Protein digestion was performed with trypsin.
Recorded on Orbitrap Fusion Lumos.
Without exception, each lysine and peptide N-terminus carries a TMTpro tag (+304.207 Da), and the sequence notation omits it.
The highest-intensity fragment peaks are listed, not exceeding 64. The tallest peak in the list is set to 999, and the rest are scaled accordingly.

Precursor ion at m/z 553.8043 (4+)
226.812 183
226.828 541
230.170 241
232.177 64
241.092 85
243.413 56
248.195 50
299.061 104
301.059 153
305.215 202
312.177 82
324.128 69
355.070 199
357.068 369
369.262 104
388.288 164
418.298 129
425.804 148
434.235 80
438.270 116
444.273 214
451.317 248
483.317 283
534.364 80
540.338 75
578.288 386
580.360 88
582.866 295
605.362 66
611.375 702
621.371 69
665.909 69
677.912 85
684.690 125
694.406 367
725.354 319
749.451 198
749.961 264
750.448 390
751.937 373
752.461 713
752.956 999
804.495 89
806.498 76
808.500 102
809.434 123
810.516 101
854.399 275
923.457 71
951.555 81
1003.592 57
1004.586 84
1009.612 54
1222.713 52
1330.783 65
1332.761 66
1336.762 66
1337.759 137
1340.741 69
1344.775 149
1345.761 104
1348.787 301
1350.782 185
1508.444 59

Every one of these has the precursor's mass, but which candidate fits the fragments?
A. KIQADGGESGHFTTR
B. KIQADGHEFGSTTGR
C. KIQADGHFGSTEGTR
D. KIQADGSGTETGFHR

B, i.e. KIQADGHEFGSTTGR. Totals of matched b and y ions: 4 for A, 8 for B, 5 for C and 5 for D.

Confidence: very strong
Fragment annotation:
| m/z | ion |
|---|---|
| 434.235 | y4 |
| 578.288 | y6 |
| 725.354 | y7 |
| 854.399 | y8 |
| 369.262 | b1 2+ |
| 425.804 | b2 2+ |
| 582.866 | b5 2+ |
| 611.375 | b6 2+ |
| 324.128 | internal GHE |
| 305.215 | intact tag |